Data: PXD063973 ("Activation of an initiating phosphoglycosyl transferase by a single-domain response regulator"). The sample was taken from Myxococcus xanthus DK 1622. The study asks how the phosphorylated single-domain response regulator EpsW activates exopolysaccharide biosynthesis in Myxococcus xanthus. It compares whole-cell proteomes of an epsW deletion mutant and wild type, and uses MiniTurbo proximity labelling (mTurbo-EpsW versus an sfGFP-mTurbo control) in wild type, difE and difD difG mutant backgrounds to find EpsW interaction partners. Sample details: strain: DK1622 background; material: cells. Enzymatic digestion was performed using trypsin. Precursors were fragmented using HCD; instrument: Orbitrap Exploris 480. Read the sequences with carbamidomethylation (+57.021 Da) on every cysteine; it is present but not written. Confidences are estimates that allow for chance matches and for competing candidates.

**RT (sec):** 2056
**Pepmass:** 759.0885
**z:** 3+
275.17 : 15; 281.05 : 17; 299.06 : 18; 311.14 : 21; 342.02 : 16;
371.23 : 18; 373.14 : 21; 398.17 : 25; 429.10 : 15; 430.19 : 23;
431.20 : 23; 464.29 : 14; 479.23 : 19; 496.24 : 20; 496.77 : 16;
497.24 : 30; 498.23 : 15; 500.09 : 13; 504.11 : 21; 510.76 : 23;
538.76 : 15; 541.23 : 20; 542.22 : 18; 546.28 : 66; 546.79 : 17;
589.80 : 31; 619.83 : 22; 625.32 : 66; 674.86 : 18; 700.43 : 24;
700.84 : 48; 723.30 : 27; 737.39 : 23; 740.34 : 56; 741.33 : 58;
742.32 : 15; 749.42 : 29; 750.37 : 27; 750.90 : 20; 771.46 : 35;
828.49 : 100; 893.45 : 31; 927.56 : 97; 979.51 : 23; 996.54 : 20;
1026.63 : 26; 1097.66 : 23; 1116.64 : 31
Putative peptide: ASPDQRPQVAQAVVGAGLELLR (confidence 0.90)
Chemical formula: C98H167N31O31
Share of listed intensity explained: 33%
Backbone bonds with an ion: 7 of 21
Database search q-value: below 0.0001
Protein match: ABC transporter, ATP-binding protein (MXAN_1547, Q1DC24)
Residues: 265-286
Order not fixed by the main ion series: A1-V9, A10-Q11, G17-R22
Identified fragments: 464.29 [y9^2]; 589.80 [b11^2]; 625.32 [b12^2]; 674.86 [b13^2]; 700.43 [y6]; 771.46 [y7]; 828.49 [y8]; 927.56 [y9]; 979.51 [b9]; 1026.63 [y10]; 1097.66 [y11]